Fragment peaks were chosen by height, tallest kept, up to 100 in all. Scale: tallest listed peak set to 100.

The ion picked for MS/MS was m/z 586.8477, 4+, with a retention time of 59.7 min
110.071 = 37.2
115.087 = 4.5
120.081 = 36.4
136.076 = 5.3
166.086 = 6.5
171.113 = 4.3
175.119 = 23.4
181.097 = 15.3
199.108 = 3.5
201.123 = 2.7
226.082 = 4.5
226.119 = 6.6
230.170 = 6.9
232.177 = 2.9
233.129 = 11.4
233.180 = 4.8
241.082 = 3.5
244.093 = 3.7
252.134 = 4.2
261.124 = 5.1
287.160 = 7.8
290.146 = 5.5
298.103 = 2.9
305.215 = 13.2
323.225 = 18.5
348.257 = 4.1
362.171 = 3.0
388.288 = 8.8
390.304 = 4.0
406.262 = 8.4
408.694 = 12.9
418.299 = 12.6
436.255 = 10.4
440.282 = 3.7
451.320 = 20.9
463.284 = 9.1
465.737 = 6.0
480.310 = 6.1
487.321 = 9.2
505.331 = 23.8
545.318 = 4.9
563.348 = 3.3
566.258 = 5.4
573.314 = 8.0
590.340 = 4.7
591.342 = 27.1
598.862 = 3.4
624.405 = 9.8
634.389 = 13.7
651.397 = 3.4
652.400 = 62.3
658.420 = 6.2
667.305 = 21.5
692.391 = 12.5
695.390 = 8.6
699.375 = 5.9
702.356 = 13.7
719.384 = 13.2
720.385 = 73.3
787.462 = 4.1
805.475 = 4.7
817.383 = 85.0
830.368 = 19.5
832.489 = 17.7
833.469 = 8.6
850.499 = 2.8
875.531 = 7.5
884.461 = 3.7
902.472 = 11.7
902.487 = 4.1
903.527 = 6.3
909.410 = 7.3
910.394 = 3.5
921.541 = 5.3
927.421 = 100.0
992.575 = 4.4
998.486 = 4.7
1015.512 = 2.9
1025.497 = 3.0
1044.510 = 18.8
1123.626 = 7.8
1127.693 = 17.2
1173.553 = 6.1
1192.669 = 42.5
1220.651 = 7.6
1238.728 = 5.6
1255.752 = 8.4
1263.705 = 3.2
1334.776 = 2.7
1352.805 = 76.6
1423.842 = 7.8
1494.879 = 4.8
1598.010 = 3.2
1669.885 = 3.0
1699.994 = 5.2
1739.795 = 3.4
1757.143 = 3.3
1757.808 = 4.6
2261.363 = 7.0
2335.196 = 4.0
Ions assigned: y6 = 1352.805 | b3 = 652.400 | Imm-F = 120.081 | b2 = 505.331 | y1 = 451.320 | b5-H2O = 832.489 | y4 = 1127.693 | b3-H2O = 634.389 | whole tag = 305.215 | b1 = 418.299 | a3 = 624.405 | b2-H2O = 487.321 | y3 = 695.390 | y5 = 1255.752 | y7 = 1423.842 | b6-H2O = 903.527 | int PQK[TMTpro] = 658.420 | y5-NH3 = 1238.728 | b6 = 921.541 | y8 = 1494.879 | b7 = 992.575 | int PQK[TMTpro]E = 787.462 | int PQK[TMTpro]ED = 902.487 | a1 = 390.304 | b5 = 850.499
Best match: [TMTpro]-ISFPTAAPQK[TMTpro]EDK[TMTpro] 99%
Molecular formula: C88[13C]21H177N19[15N]6O30 | Calculated mass: 2343.3620 Da | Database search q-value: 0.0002 | Protein match: Protein unc-13 homolog A (Unc13a, Q62768) | Protein positions: 388-400 | Protein's organism: Rattus norvegicus | Residues whose order the peaks leave open: P4-T5, E11-D12

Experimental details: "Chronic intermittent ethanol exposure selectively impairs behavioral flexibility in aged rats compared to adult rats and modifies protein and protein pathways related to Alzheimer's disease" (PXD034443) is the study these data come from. Organism(s): Rattus norvegicus. Recorded for this sample: material: hippocampus; time: aged (70 weeks old at start); tmt mix: ethanol gavage and water gavage rats; fraction: 14. Enzyme: trypsin. Analysis was carried out on Q Exactive HF.